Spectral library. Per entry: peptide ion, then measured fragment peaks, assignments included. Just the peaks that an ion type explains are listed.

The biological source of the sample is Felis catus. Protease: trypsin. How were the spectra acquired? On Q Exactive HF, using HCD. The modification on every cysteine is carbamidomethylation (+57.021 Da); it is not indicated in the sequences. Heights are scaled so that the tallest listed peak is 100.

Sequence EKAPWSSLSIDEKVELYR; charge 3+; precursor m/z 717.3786
102.055,13 = a1
136.076,34 = imm(Y)
159.092,42 = imm(W)
175.119,43 = y1
240.134,100 = b2-H2O
258.144,20 = b2
311.171,16 = b3-H2O
329.183,38 = b3
451.268,14 = y3
580.308,20 = y4
679.378,24 = y5
807.469,12 = y6
936.521,18 = y7
1051.542,23 = y8
1251.661,26 = y10
Reliability: very strong, 99%